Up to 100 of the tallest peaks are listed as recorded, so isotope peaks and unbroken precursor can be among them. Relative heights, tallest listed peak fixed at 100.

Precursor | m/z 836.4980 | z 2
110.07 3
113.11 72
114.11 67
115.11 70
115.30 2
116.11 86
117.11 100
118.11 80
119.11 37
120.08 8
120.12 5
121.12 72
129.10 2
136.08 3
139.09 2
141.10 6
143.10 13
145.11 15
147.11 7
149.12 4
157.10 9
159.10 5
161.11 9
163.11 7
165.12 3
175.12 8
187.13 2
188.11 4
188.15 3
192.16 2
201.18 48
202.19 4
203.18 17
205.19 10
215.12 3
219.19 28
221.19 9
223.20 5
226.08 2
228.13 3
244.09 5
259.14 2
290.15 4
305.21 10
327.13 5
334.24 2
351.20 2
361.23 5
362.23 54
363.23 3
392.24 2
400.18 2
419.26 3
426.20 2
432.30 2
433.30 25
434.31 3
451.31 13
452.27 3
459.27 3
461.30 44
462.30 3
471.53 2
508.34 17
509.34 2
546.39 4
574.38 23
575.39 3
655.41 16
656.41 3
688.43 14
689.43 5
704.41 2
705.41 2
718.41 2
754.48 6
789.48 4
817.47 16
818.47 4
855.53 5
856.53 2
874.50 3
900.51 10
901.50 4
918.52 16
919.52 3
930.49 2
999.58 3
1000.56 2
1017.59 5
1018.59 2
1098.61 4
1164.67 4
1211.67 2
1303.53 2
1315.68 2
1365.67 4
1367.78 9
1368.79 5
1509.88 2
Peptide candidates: {"[+304.2054]-GVINETVFGK[+304.2054]": 0.99}
Mods: an iTRAQ 8-plex tag on the N-terminus and an iTRAQ 8-plex tag on K10
Formula: C62[13C]14H126N18[15N]2O21
Explained intensity: 74%
Protein match: Uncharacterized protein (PTTT1_LOCUS8322, A0A8J9SX93)
Protein positions: 38-47
Protein's organism: Phaeodactylum tricornutum
Precursor neutral mass: 1670.981 Da
Stretches of unproven order: none
Peak annotations: 113.11 (tag reporter), 114.11 (tag reporter), 115.11 (tag reporter), 116.11 (tag reporter), 117.11 (tag reporter), 118.11 (tag reporter), 119.11 (tag reporter), 120.12 (tag reporter), 121.12 (tag reporter), 226.08 (internal NE-18), 228.13 (internal IN), 244.09 (internal NE), 305.21 (cleaved tag), 362.23 (b1), 363.23 (b1 isotope), 419.26 (y5-18^2+), 433.30 (a2), 434.31 (a2 isotope), 451.31 (y1), 461.30 (b2), 462.30 (b2 isotope), 508.34 (y2), 509.34 (y2 isotope), 546.39 (a3), 574.38 (b3), 575.39 (b3 isotope), 655.41 (y3), 656.41 (y3 isotope), 688.43 (b4), 689.43 (b4 isotope), 754.48 (y4), 789.48 (a5), 817.47 (b5), 818.47 (b5 isotope), 855.53 (y5), 856.53 (y5 isotope), 900.51 (b6-18), 901.50 (b6-17), 918.52 (b6), 919.52 (b6 isotope), 999.58 (b7-18), 1000.56 (b7-17), 1017.59 (b7), 1098.61 (y7)

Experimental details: Sample from Phaeodactylum tricornutum. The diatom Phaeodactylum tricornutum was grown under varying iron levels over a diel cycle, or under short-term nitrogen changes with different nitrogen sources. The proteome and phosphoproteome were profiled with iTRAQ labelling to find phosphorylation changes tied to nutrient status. Conditions of this sample: material: cells. For digestion, trypsin was used. The spectra were recorded on LTQ Orbitrap Velos.